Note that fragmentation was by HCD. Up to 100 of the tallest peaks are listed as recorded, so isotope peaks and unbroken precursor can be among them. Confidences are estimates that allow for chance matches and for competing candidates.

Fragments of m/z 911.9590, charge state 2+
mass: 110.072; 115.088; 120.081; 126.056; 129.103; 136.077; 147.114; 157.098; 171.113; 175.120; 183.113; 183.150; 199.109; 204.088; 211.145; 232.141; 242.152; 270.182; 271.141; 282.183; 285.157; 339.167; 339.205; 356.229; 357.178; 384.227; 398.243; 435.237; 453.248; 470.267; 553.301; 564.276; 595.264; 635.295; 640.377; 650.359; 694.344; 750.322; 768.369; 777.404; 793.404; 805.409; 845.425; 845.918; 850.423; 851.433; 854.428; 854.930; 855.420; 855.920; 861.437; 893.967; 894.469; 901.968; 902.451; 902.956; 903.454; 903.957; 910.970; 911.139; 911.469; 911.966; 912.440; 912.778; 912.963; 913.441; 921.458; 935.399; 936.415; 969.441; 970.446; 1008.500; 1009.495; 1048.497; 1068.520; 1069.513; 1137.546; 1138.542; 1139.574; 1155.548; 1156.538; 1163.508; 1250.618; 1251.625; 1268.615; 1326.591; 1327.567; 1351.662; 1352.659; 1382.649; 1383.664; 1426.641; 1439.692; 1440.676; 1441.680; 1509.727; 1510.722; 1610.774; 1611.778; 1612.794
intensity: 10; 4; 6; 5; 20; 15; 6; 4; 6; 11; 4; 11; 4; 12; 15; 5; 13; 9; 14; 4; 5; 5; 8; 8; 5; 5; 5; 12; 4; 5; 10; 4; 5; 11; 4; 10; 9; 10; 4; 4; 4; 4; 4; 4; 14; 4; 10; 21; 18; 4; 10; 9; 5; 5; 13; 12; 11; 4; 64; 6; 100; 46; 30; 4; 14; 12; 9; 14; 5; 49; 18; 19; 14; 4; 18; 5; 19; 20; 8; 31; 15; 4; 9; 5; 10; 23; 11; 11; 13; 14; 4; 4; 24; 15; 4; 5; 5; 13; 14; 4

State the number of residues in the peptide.
Residue count: 22.

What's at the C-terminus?
Arginine (R)

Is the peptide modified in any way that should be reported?
No reportable modification.

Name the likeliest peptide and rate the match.
GGVGLGGGLSVGGSGFSASSGR 0.99

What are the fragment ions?
imm F at 120.08 | y1 at 175.12 | y2 at 232.14 | int VGL at 270.18 | b4 at 271.14 | int GLGG at 285.16 | a5 at 356.23 | b5 at 384.23 | y6 at 564.28 | b9-H2O at 650.36 | y8 at 768.37 | y19++ at 805.41 | y20++ at 854.93 | precursor++ at 911.97 | y11 at 969.44 | y11 iso1 at 970.45 | y12 at 1068.52 | y13-H2O at 1137.55 | y13-H2O iso1 at 1138.54 | y13 at 1155.55 | y14-H2O at 1250.62 | y14-H2O iso1 at 1251.63 | y14 at 1268.62 | y16 at 1382.65 | y17 at 1439.69

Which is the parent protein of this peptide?
Keratin, type II cytoskeletal 5 (KRT5, P13647), residues 538 to 559.

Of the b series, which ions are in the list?
b4 and b5.